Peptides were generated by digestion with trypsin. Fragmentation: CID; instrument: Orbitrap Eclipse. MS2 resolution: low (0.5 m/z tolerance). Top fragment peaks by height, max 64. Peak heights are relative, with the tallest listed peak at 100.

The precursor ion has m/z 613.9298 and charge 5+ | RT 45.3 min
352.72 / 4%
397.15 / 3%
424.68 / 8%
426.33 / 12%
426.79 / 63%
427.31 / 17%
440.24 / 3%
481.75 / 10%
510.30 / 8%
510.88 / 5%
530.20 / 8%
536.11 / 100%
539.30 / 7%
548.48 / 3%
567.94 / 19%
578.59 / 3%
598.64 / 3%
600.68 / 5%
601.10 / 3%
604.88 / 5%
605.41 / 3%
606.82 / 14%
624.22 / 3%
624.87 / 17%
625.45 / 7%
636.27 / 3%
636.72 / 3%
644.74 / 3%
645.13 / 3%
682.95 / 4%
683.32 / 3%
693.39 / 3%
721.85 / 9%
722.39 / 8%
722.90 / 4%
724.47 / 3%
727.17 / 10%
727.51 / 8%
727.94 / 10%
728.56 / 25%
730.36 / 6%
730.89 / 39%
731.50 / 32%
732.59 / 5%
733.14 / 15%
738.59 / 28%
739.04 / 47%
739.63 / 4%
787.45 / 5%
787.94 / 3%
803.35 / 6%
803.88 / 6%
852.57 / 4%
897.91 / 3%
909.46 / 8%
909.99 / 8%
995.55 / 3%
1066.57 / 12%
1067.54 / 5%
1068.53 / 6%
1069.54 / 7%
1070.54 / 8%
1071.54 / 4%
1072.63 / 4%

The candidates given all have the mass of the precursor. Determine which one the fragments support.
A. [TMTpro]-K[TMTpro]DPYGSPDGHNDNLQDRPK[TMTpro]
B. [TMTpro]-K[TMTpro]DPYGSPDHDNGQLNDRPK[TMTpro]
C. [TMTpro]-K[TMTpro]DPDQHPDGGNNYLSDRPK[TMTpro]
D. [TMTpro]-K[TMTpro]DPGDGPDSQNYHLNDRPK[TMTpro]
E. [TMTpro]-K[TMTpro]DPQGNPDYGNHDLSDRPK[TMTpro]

(E)
The matched b and y ions number 7 for A, 10 for B, 9 for C, 11 for D and 23 for E.

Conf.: 99%
Fragment assignments:
mz,ion
426.79,b(2)(2+)
481.75,y(10)(3+)
536.11,y(11)(3+)
548.48,y(2)
567.94,b(5)(2+) or y(7)(2+)
606.82,y(13)(3+)
624.87,b(6)(2+)
693.39,y(9)(2+)
721.85,y(10)(2+)
730.89,b(8)(2+)
739.04,y(17)(3+)
852.57,b(2)
909.46,y(13)(2+)